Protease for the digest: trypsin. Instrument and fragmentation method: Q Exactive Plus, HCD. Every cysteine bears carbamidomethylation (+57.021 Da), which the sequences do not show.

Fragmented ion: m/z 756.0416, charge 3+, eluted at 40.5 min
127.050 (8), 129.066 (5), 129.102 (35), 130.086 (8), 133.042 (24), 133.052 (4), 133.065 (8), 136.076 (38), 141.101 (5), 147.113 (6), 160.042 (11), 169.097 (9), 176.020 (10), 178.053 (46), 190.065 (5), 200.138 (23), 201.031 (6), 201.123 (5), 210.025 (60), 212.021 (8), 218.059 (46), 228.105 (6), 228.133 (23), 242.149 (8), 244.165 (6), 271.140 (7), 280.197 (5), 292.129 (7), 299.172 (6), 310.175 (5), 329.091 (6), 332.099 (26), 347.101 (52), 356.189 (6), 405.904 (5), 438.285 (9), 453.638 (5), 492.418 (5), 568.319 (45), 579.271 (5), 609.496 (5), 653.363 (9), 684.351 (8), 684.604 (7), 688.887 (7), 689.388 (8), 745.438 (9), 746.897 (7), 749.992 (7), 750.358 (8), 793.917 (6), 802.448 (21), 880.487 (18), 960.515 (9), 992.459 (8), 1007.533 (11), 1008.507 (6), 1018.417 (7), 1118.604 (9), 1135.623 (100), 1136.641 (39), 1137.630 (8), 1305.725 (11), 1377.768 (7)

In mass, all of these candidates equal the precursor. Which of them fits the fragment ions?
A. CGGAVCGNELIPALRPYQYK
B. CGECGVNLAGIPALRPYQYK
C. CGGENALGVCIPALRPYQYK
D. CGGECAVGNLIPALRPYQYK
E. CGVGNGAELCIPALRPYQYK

Answer: B
A count of matched b and y ions gives 6 for A, 14 for B, 6 for C, 6 for D and 6 for E.

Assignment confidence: 0.99
Peak annotations: 1135.623 (y9), 347.101 (b3), 218.059 (b2), 568.319 (y9²⁺), 136.076 (Imm-Y), 129.102 (y1-H2O), 133.042 (a1), 228.133 (NL internal), 200.138 (NL-CO internal), 802.448 (y14²⁺), 880.487 (y16²⁺), 1305.725 (y11), 169.097 (PA internal), 1118.604 (y9-NH3), 745.438 (y13²⁺), 653.363 (y11²⁺), 960.515 (y17²⁺), 689.388 (y12²⁺ iso1), 750.358 (parent-NH3³⁺), 130.086 (y1-NH3), 242.149 (LAG internal), 271.140 (GVN internal), 1018.417 (b10), 688.887 (y12²⁺), 292.129 (YQ internal), 329.091 (b3-H2O), 147.113 (y1), 299.172 (NLA internal), 141.101 (PA-CO internal), 129.066 (AG internal), 310.175 (y2), 190.065 (a2)